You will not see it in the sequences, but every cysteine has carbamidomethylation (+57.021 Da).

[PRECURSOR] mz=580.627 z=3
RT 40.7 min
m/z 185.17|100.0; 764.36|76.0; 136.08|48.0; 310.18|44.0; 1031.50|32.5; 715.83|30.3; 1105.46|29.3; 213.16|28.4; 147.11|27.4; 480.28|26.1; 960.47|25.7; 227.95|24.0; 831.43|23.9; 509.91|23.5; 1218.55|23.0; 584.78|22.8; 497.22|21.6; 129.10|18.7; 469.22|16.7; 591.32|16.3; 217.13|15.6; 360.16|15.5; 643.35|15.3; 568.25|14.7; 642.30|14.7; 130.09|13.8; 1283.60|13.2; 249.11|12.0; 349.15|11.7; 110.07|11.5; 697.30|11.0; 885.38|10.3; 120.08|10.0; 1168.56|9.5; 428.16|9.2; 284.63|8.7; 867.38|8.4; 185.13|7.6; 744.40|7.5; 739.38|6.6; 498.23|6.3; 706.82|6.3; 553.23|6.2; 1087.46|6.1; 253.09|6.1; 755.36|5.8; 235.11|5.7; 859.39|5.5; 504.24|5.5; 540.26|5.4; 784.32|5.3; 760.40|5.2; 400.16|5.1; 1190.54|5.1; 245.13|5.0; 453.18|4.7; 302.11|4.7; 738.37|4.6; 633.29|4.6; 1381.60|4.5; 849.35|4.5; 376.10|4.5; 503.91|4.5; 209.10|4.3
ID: LVPFDHAESTYGLYK - 99%
Modified residues: none | Formula: C82H118N18O24 | Monoisotopic mass: 1738.8566 Da | Backbone bonds with an ion: 12 of 14 | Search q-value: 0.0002 | Protein's organism: Heterocephalus glaber | Neutral mass: 1738.859 Da
What each peak is: y1 = 147.11, y2 = 310.18, y4 = 480.28, y5 = 643.35, y6 = 744.40, y7 = 831.43, y8 = 960.47, y9 = 1031.50, y10 = 1168.56, y10^2 = 584.78, y11 = 1283.60, y11^2 = 642.30, y12^2 = 715.83, y13^2 = 764.36, y13^3 = 509.91, b2 = 213.16, y1-18 = 129.10, y1-17 = 130.09, y11-18^2 = 633.29, y12-18^2 = 706.82, y13-18^2 = 755.36, b10-18^2 = 540.26, a2 = 185.17, internal HA = 209.10, internal PF-28 = 217.13, internal PF = 245.13, internal DH = 253.09, internal PFD = 360.16, internal FDH = 400.16, internal DHAE = 453.18, internal PFDH = 497.22, internal PFDHA = 568.25, internal PFDHAE = 697.30, imm. H = 110.07, imm. F = 120.08, imm. Y = 136.08

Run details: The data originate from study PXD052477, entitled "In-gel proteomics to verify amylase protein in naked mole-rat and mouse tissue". The study's record names Mus musculus and Heterocephalus glaber. Sample details: extract: in-gel tryptic digest. Protein cleavage by trypsin. How were the spectra acquired? On Orbitrap Exploris 480, using HCD.